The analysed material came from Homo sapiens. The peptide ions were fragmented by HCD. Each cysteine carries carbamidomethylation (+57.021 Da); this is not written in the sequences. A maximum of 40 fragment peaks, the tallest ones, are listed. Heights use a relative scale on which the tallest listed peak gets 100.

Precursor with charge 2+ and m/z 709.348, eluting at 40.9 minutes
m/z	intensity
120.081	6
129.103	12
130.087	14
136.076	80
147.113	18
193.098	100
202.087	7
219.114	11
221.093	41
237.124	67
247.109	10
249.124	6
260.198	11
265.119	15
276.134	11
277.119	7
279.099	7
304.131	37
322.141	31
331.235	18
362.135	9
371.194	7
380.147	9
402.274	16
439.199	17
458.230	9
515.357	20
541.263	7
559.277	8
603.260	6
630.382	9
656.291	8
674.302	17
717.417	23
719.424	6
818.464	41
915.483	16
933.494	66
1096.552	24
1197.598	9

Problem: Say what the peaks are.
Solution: a2 = 193.098, immonium Y = 136.076, internal-YT-CO = 237.124, y9 = 933.494, b2 = 221.093, y8 = 818.464, b3-H2O = 304.131, b3 = 322.141, y10 = 1096.552, y7 = 717.417, y5 = 515.357, y1 = 147.113, y3 = 331.235, y4 = 402.274, y9-H2O = 915.483, internal-YT = 265.119, y1-NH3 = 130.087, y1-H2O = 129.103, y2 = 260.198, internal-YT-H2O = 247.109, internal-TYD = 380.147, y11 = 1197.598, internal-TYD-H2O = 362.135, y6 = 630.382, internal-YD = 279.099, internal-DLAA = 371.194

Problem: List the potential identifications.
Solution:
- GYTYDTSDLAAIK (99%)

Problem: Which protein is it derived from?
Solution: Arginine--tRNA ligase, cytoplasmic (RARS1, P54136), residues 381 to 393.

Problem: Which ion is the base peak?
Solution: Ion: a2. m/z: 193.098. Corresponds to the first 2 residues (GY), charge 1+, minus CO.

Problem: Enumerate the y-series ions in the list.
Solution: y1, y2, y3, y4, y5, y6, y7, y8, y9, y10 and y11.

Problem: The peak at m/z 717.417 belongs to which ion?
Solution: m/z 717.417 is assigned as y7, that is, the last 7 residues (SDLAAIK), charge 1+.